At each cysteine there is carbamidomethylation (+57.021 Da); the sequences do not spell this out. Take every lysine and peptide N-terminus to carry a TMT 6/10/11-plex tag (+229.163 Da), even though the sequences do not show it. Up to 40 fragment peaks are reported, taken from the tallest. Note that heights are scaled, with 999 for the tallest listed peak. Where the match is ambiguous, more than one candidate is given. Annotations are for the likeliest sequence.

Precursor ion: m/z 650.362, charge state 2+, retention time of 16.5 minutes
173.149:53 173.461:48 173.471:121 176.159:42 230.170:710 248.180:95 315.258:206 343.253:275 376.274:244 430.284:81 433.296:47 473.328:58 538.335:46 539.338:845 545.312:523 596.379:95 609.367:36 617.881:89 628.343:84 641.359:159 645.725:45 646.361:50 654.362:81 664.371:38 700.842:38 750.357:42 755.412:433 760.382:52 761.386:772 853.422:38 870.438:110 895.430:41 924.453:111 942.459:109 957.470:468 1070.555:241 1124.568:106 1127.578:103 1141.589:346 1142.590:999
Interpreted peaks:
| m/z | ion |
|---|---|
| 376.274 | y1 |
| 539.338 | y2 |
| 654.362 | y3 |
| 755.412 | y4 |
| 870.438 | y5 |
| 957.470 | y6 |
| 343.253 | b1 |
| 430.284 | b2 |
| 545.312 | b3 |
| 646.361 | b4 |
| 761.386 | b5 |
| 924.453 | b6 |
| 628.343 | b4-18 |
| 315.258 | a1 |
| 641.359 | precursor-18^2+ |
| 230.170 | whole tag |
Best candidate: LSDTDYK - 0.99
PTMs: only the fixed ones; Formula: C52[13C]8H96N10[15N]2O19; Explained intensity: 64%; Backbone bonds with an ion: 6 of 6; Source protein: Importin N-terminal domain-containing protein (CTHT_0061850, G0SFF4); Position in protein: 133-139; Organism: Chaetomium thermophilum; Order not fixed by the main ion series: none

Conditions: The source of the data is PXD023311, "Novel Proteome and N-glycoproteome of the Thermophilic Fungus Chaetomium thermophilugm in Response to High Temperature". The sample is from Thermochaetoides thermophila. Recorded for this sample: strain: CGMCC 3.17990; material: mycelium; medium: CCM medium; time: 3 days growth; temperature: 30, 50 and 55 °C mixed in one TMT set; fraction: 11. Cleavage enzyme: trypsin. MS2 spectra: HCD, acquired on Q Exactive Plus.